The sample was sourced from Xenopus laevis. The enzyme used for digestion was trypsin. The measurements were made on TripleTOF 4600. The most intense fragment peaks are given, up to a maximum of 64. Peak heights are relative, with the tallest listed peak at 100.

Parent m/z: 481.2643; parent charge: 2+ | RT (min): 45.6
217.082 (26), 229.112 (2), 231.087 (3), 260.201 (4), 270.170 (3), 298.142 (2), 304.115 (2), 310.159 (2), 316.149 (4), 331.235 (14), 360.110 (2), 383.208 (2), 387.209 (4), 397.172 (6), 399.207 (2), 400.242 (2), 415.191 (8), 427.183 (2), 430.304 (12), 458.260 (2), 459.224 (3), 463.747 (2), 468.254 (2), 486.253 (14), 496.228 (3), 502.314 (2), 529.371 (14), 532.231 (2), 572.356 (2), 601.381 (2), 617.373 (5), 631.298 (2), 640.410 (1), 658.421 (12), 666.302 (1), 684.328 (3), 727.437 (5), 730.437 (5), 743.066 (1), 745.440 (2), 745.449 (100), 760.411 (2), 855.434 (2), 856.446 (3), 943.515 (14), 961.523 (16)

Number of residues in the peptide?
It contains 9 residues.

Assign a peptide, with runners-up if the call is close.
1. SESEVVAIK (confident)

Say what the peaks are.
217.082 b2
260.201 y2
298.142 SEV-H2O internal
304.115 b3
316.149 SEV internal
331.235 y3
430.304 y4
529.371 y5
532.231 b5
631.298 b6
640.410 y6-H2O
658.421 y6
684.328 b7-H2O
727.437 y7-H2O
745.449 y7
961.523 p

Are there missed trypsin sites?
It has none.

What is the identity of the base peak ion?
m/z 745.449 corresponds to y7, i.e. the last 7 residues (SEVVAIK), charge 1+.